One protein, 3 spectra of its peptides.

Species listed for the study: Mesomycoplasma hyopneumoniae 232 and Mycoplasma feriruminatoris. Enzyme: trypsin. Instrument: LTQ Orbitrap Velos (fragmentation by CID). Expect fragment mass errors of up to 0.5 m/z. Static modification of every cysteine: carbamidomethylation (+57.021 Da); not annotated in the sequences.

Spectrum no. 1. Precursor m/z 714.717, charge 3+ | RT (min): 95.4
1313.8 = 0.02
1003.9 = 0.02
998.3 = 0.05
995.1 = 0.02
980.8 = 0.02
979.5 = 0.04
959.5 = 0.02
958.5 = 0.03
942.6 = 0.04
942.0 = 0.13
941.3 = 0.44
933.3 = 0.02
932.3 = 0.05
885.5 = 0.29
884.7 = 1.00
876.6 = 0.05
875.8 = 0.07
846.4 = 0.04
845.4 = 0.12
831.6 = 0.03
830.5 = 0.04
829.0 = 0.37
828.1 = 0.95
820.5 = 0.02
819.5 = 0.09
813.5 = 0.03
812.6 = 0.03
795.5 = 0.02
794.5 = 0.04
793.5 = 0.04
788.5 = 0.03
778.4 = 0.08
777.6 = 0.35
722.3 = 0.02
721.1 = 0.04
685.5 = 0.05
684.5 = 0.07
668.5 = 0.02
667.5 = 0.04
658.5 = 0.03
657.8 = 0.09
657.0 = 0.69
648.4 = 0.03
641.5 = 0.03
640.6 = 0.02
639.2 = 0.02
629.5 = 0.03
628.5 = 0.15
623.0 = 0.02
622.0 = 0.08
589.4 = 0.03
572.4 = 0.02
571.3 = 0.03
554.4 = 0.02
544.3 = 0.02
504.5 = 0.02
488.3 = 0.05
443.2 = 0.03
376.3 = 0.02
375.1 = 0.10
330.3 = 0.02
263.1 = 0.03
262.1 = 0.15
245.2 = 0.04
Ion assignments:
y4	504.5
y5 +H	641.5
y6 +F	788.5
y7 +G	845.4
y8 +I	958.5
y11++ +PSL	628.5
y12++ +G	657.0
y13++ +Q	721.1
y14++ +L	777.6
y15++ +T	828.1
y16++ +L	884.7
y17++ +I	941.3
b2 +FN	262.1
b3 +I	375.1
b4 +L	488.3
b5 +T	589.4
b7 +LQ	830.5
b6-H2O	684.5
b7-NH3	813.5
b3 iso1	376.3
y7 iso1	846.4
y8 iso1	959.5
Call: FNILTLQGPSLIGFHNNEK
Match probability: 99%

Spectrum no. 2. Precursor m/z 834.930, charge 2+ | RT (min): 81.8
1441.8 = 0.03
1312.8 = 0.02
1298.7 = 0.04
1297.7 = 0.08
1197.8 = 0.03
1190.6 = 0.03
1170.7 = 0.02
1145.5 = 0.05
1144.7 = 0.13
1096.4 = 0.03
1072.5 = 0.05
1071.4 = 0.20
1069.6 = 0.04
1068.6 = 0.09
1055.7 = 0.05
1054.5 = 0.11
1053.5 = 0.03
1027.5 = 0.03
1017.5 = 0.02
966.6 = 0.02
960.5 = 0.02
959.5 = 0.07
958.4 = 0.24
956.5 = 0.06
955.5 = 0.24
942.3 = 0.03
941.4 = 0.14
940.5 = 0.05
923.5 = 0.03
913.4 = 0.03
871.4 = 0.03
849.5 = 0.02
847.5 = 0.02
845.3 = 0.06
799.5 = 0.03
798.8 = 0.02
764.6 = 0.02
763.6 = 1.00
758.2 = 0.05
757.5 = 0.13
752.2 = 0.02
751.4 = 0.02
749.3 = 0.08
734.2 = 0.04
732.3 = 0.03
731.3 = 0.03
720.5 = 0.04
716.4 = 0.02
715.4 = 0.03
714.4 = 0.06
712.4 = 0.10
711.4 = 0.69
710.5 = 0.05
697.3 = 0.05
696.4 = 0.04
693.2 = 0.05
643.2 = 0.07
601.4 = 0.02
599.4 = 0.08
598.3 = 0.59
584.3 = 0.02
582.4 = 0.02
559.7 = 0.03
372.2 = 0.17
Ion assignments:
y3 +PQK	372.2
y5 +PE	598.3
y6 +L	711.4
y8 +MI	955.5
y9 +L	1068.6
y10 +E	1197.8
y12 +ED	1441.8
b5	601.4
b6 +L	714.4
b7 +M	845.3
b8 +I	958.4
b9 +L	1071.4
b11 +PE	1297.7
b5-NH3	584.3
b6-H2O	696.4
b6-NH3	697.3
b8-H2O	940.5
b8-NH3	941.4
b9-H2O	1053.5
b9-NH3	1054.5
y6 iso1	712.4
b8-NH3 iso1	942.3
y8 iso1	956.5
b8 iso1	959.5
b9-NH3 iso1	1055.7
y9 iso1	1069.6
b9 iso1	1072.5
b11 iso1	1298.7
Call: LNEDELMILPEPQK
Match probability: 99%

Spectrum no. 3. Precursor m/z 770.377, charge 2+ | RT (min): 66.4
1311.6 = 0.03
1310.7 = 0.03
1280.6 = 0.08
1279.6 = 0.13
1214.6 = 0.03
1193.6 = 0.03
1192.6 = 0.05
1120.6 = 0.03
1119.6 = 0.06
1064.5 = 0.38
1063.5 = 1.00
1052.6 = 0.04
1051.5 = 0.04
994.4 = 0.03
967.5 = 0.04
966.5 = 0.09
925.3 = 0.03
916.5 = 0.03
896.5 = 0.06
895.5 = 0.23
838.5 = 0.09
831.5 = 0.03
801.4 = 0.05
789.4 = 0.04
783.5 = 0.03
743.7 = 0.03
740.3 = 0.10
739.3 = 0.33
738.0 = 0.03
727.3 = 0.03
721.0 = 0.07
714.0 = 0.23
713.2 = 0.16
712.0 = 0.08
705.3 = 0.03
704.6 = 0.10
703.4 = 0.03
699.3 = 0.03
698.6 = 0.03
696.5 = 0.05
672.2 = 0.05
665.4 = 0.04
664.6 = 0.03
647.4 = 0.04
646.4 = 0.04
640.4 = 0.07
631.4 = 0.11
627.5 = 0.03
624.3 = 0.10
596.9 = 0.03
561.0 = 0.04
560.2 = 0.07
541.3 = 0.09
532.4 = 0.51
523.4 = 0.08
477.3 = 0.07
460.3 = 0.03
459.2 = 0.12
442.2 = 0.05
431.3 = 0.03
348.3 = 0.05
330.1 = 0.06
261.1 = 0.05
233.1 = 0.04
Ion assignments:
y5	624.3
y6 +D	739.3
y7 +V	838.5
y8 +G	895.5
y9 +A	966.5
y10 +P	1063.5
y10++	532.4
y11 +E	1192.6
y11++	596.9
y12 +S	1279.6
y12++	640.4
y13++ +F	714.0
b2 +LF	261.1
b3 +S	348.3
b4 +E	477.3
b8	801.4
b9 +D	916.5
y12-H2O++	631.4
b3-H2O	330.1
b4-H2O	459.2
b6-H2O	627.5
b8-H2O	783.5
a2	233.1
b4-H2O iso1	460.3
y6 iso1	740.3
y8 iso1	896.5
y9 iso1	967.5
y10 iso1	1064.5
y11 iso1	1193.6
y12 iso1	1280.6
Call: LFSEPAGVDSNTFR
Match probability: 99%

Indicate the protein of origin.
Lipoprotein (mhp377, Q600S7, Mesomycoplasma hyopneumoniae).

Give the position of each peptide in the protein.
LNEDELMILPEPQK (547-560), FNILTLQGPSLIGFHNNEK (567-585), LFSEPAGVDSNTFR (669-682).

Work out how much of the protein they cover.
Coverage by residue: 47 of 737 (6%).